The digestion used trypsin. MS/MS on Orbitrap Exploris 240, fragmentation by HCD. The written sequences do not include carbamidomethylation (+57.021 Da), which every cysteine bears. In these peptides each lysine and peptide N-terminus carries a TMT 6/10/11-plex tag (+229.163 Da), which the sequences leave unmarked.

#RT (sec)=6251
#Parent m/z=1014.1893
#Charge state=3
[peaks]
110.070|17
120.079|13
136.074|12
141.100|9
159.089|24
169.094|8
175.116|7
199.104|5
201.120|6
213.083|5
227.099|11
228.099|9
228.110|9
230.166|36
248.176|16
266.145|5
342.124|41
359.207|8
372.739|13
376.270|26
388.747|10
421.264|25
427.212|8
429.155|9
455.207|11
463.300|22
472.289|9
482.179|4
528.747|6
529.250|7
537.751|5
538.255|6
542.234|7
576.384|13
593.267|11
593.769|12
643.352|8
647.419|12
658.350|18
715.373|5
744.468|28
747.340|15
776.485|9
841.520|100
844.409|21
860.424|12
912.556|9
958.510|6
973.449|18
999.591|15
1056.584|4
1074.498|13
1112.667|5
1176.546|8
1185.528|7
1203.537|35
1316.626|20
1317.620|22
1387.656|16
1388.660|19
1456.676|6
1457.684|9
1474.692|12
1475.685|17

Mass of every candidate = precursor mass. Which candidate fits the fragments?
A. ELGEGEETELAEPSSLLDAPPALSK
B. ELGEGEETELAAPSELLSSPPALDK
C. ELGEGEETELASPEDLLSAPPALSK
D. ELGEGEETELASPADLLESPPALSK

Choose C, ELGEGEETELASPEDLLSAPPALSK. The counts of b and y ions that match are 19 for A, 11 for B, 22 for C and 19 for D.

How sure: very strong, 99%
Annotated peaks: 376.27 [y1 +K], 463.30 [y2 +S], 576.38 [y3 +L], 647.42 [y4 +A], 744.47 [y5 +P], 372.74 [y5(2+)], 841.52 [y6 +P], 421.26 [y6(2+)], 912.56 [y7 +A], 999.59 [y8 +S], 1112.67 [y9 +L], 359.21 [b1 +E], 472.29 [b2 +L], 658.35 [b4 +GE], 715.37 [b5 +G], 844.41 [b6 +E], 973.45 [b7 +E], 1074.50 [b8 +T], 1203.54 [b9 +E], 1316.63 [b10 +L], 1387.66 [b11 +A], 1474.69 [b12 +S], 1185.53 [b9-H2O], 1456.68 [b12-H2O], 141.10 [AP-CO internal], 169.09 [AP internal], 199.10 [PE-CO internal], 201.12 [LS internal], 227.10 [PE internal], 266.15 [APP internal], 342.12 [PED internal], 429.16 [SPED internal], 455.21 [PEDL internal], 230.17 [whole tag], 1317.62 [b10+i], 1388.66 [b11+i], 1457.68 [b12-H2O+i], 1475.69 [b12+i]